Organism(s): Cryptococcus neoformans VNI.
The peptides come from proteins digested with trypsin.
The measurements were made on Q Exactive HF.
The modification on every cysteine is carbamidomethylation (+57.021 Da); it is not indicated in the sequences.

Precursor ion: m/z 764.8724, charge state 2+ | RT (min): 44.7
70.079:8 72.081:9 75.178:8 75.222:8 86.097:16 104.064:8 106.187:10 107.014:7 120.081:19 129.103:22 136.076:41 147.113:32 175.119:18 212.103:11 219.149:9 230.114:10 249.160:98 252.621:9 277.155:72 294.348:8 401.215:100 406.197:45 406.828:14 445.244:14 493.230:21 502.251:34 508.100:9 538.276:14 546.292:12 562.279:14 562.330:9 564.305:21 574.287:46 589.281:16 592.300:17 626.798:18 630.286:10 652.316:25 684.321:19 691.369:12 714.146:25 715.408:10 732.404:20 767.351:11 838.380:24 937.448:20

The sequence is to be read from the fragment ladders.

The 2+ precursor at m/z 764.8724 corresponds to a neutral mass of 1527.730 Da.

Starting from water plus a proton (19.018), the y series reads from the C-terminus:
y1 175.119: +156.101 = R
y3 401.215: +226.096 = a gap consistent with E + P
y4 538.276: +137.061 = H
y5 652.316: +114.040 = N
y6 767.351: +115.035 = D
y7 838.380: +71.029 = A
y8 937.448: +99.068 = V
Going from the last y ion to the whole peptide (MH+): 591.29 = an unresolved gap

b fragments, read from the N-terminus, starting with one proton (1.007):
b2 277.155: +276.148 = a gap consistent with L/I + Y
b3 406.197: +129.042 = E
b4 493.230: +87.033 = S
b5 592.300: +99.070 = V
b6 691.369: +99.069 = V

The steps fix <276.148>ESVVADNH<226.096>R, where a mass stands for residues that they leave open.

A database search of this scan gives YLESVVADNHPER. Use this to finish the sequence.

YL weighs 276.147, for the gap of 276.148.
PE weighs 226.095, for the gap of 226.096.
The peptide's calculated mass is 1527.732 Da.

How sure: confident
Interpreted peaks: 401.215 y3; 249.160 a2; 277.155 b2; 574.287 b5-H2O; 406.197 b3; 136.076 imm. Y; 652.316 y5; 838.380 y7; 493.230 b4; 564.305 a5; 937.448 y8; 626.798 y11++; 175.119 y1; 592.300 b5; 86.097 imm. L/I; 562.279 y10++; 538.276 y4; 691.369 b6; 767.351 y6; 72.081 imm. V